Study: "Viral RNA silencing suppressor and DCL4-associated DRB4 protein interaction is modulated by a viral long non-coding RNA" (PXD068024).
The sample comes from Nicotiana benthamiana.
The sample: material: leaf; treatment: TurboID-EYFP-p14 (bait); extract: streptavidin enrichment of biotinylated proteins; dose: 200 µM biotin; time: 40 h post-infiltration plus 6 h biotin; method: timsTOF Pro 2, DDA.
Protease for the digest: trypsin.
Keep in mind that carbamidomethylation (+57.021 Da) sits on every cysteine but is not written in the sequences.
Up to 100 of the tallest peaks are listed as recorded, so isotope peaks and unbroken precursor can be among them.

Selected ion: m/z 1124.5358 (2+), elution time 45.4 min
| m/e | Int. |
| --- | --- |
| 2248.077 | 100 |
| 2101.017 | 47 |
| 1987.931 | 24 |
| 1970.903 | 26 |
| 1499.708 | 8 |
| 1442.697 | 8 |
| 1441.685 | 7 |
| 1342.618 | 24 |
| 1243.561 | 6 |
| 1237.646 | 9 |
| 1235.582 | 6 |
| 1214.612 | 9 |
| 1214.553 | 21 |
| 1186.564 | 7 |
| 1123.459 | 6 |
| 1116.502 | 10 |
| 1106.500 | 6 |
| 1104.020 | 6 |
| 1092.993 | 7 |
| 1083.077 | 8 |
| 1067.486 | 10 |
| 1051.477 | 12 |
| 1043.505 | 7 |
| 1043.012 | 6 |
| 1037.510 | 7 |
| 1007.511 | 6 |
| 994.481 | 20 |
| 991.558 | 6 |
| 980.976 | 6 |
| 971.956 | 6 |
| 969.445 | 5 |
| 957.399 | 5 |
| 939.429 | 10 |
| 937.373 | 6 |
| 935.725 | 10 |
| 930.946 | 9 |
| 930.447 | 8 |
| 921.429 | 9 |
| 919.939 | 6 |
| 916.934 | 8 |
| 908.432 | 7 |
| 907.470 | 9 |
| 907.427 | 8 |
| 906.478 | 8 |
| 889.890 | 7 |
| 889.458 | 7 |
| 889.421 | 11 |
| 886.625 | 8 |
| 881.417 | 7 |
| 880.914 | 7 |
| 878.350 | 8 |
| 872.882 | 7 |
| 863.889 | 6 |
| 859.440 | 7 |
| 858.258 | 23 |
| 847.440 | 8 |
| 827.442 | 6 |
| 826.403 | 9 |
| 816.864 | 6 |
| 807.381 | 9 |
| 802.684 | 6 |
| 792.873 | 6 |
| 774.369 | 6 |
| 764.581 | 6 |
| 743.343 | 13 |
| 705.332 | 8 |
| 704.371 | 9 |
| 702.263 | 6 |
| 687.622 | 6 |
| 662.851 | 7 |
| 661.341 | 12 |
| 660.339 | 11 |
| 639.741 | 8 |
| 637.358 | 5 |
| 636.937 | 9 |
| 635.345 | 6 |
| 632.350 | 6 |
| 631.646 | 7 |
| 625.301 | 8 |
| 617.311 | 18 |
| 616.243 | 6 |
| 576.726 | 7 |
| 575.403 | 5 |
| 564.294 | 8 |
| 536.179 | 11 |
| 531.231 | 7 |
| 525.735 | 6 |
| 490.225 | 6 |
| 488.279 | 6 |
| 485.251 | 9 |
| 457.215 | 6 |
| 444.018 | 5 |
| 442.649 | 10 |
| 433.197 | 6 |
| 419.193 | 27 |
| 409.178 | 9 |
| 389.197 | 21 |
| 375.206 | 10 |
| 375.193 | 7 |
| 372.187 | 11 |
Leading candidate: YQAHDPLNQFQVGDFVQLE, 0.99
PTMs: none | Elemental formula: C102H146N26O32 | Monoisotopic mass: 2247.0596 Da | Mass error: -1.2 ppm | Explained intensity: 45% | Bond coverage: 11 of 18 | Measured neutral mass: 2247.057 Da
Peak labels: internal-FQV (375.206), y3 (389.197), internal-VGDF (419.193), y4 (488.279), b9-NH3^2 (525.735), y5 (635.345), y7 (807.381), b15^2 (880.914), b15^2 M+1 (881.417), y8-NH3 (889.421), b8-H2O (921.429), b16^2 (930.447), b16^2 M+1 (930.946), b8 (939.429), b17^2 (994.481), y18^2 (1043.012), y18^2 M+1 (1043.505), b9 (1067.486), a10 (1186.564), b10 (1214.553), b11 (1342.618), b12 (1441.685), b12 M+1 (1442.697), b17-NH3 (1970.903), b17 (1987.931), b18 (2101.017), prec (2248.077)